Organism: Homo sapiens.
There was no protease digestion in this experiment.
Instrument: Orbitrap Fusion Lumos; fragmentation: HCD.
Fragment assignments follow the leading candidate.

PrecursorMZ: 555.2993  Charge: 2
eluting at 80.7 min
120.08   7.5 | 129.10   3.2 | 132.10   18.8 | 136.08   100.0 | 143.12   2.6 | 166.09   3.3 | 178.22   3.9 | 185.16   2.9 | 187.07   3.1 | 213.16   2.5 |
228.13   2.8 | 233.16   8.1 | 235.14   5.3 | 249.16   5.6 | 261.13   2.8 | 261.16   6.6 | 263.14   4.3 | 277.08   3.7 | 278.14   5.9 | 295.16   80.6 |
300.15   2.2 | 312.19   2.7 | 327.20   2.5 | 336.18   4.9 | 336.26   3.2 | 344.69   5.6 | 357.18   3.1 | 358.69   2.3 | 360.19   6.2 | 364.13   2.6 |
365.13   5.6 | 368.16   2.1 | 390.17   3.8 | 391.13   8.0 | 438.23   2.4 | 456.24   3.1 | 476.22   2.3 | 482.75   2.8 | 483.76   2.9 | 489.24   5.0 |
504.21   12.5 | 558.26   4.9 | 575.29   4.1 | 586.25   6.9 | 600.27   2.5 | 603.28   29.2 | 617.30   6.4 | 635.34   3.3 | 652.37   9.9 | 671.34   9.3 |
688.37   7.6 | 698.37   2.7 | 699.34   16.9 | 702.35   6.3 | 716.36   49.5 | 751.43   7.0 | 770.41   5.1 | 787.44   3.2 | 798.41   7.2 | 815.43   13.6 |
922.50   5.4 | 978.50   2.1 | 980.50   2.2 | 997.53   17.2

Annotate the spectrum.
y1 = 132.10; y2 = 295.16; b2 = 213.16; b3 = 360.19; b4 = 489.24; b5 = 603.28; b6 = 716.36; b7 = 815.43; b8 = 978.50; b5-NH3 = 586.25; b6-CH4SO = 652.37; b6-NH3 = 699.34; b7-CH4SO = 751.43; b7-NH3 = 798.41; a2 = 185.16; a5 = 575.29; a6 = 688.37; a7 = 787.44; internal NI = 228.13; internal VY-CO = 235.14; internal LM[+15.9949] = 261.13; internal VY = 263.14; internal M[+15.9949]E = 277.08; internal NIV = 327.20; internal ENI = 357.18; internal LM[+15.9949]E = 390.17; internal M[+15.9949]EN = 391.13; internal ENIV = 456.24; internal LM[+15.9949]EN = 504.21; immonium Y = 136.08

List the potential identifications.
VLM[+15.9949]ENIVYL
Confidence: confident

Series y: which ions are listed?
y1 and y2.

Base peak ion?
At m/z 136.08 the ion is immonium Y, which denotes the immonium ion of tyrosine.